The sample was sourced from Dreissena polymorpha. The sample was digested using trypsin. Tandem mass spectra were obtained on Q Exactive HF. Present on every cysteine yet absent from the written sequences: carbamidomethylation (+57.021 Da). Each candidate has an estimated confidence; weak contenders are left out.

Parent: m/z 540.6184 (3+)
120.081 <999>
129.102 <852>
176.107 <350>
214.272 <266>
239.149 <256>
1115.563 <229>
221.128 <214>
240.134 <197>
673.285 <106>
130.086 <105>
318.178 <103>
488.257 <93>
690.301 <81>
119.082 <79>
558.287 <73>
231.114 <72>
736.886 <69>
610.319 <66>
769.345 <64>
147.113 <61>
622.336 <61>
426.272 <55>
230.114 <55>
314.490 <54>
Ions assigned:
| m/z | ion |
|---|---|
| 120.081 | Imm-F |
| 129.102 | y1-H2O+ |
| 1115.563 | y10+ |
| 221.128 | a2+ |
| 673.285 | y6-NH3+ |
| 130.086 | y1-NH3+ |
| 318.178 | y3+ |
| 488.257 | b4-NH3+ |
| 690.301 | y6+ |
| 558.287 | y10++ |
| 231.114 | b2-H2O+ |
| 736.886 | y13++ |
| 147.113 | y1+ |
| 622.336 | y11++ |
| 426.272 | int KPSL |
| 230.114 | int TQ |
Potential peptides: {"FTQKPSLKQEDNGK": 0.90}
Modifications: none | Elemental formula: C70H114N20O24 | Theoretical neutral mass: 1618.8315 Da | Mass error: +1.2 ppm | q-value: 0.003 | Protein match: Ig-like domain-containing protein (DPMN_000996, A0A9D4RSI9) | Species: Dreissena polymorpha | Order not shown by the fragments: T2-Q3, P5-K8, Q9-D11, N12-G13